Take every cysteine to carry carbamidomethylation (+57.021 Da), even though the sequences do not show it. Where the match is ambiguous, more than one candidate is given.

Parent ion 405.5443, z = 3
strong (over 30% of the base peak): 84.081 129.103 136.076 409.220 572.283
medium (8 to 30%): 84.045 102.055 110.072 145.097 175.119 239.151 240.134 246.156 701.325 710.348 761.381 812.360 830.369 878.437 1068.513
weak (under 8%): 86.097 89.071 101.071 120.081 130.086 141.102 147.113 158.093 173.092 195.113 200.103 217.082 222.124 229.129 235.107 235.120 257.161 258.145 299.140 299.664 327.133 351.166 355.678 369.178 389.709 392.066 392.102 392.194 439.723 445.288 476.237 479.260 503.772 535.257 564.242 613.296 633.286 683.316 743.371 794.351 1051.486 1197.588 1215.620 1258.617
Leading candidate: KQKEEYYAR
Reliability: 0.99
Elemental formula: C54H83N15O17; Mass error: +1.6 ppm; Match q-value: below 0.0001; From protein: ATPase (FUT82_06425, A0A0B7GVU4); Protein positions: 49-57; Order not fixed by the main ion series: K1-Q2
Assignments:
84.08  K-NH3 immonium
409.22  y3+
136.08  Y immonium
572.28  y4+
830.37  y6+
246.16  y2+
701.33  y5+
1068.51  y8-H2O+
175.12  y1+
240.13  b2-NH3+
84.05  E-H2O immonium
102.06  E immonium
239.15  b2-H2O+
812.36  y6-H2O+
101.07  Q immonium
229.13  y2-NH3+
683.32  y5-H2O+
476.24  b7-H2O++
299.14  internal YY-CO
158.09  y1-NH3+
392.19  y3-NH3+
351.17  y5++
257.16  b2+
258.15  internal KE
120.08  b2-H2O++
235.11  internal YA
327.13  internal YY

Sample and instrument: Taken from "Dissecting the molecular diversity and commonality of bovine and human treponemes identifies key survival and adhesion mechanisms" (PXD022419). Experimental condition: organism: Treponema phagedenis; material: cell pellet. Digestion enzyme: trypsin. Instrument: Q Exactive.